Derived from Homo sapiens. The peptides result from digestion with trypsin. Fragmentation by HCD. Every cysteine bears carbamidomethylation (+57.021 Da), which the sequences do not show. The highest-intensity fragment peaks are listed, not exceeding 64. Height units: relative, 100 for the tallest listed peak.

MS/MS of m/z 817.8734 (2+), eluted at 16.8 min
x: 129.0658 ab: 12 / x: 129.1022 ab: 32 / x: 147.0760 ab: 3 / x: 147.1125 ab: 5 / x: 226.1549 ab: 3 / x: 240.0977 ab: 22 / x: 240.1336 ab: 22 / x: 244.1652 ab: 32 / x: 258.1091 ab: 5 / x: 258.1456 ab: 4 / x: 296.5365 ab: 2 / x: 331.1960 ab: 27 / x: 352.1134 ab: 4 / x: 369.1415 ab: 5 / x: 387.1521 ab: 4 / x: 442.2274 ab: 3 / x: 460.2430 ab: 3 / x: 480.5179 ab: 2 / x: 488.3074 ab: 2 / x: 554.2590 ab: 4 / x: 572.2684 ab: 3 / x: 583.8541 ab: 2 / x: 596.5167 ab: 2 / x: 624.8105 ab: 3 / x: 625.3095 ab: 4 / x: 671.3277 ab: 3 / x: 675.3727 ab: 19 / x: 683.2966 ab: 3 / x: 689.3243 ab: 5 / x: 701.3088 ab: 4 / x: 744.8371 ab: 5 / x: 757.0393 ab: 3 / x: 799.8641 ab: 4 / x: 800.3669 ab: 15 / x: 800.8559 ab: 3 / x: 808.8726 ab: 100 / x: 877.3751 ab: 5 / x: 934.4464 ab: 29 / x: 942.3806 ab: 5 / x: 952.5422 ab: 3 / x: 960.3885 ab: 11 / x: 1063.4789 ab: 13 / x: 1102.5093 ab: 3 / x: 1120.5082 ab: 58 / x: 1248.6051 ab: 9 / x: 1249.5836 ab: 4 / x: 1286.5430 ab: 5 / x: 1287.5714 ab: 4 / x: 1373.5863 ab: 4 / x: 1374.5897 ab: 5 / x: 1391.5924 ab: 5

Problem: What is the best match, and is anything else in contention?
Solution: EQEKGEGSDSKESPK [99%]

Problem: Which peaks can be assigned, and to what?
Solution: y1-H2O = 129.1022, y1 = 147.1125, y2-H2O = 226.1549, b2-H2O = 240.0977, int EK-H2O = 240.1336, y2 = 244.1652, b2 = 258.1091, int EK = 258.1456, y3 = 331.1960, b3-H2O = 369.1415, b3 = 387.1521, y4-H2O = 442.2274, y4 = 460.2430, b5-H2O = 554.2590, b5 = 572.2684, y12++ = 624.8105, y12++ isotope = 625.3095, y6 = 675.3727, b6-H2O = 683.2966, y13++ = 689.3243, b6 = 701.3088, b14++ = 744.8371, precursor-H2O++ = 808.8726, y9 = 934.4464, b9-H2O = 942.3806, b9 = 960.3885, y10 = 1063.4789, y11-H2O = 1102.5093, y11 = 1120.5082, y12 = 1248.6051, b12-H2O = 1286.5430, b13-H2O = 1373.5863, b13-NH3 = 1374.5897, b13 = 1391.5924

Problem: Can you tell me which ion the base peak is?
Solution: Ion: precursor-H2O++. m/z: 808.8726. Corresponds to the whole peptide after loss of water.

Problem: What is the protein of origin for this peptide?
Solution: La-related protein 1 (LARP1, Q6PKG0), residues 208 to 222.

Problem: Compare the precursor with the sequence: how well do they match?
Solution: Against the calculated m/z of 817.8788, the error is -6.6 ppm.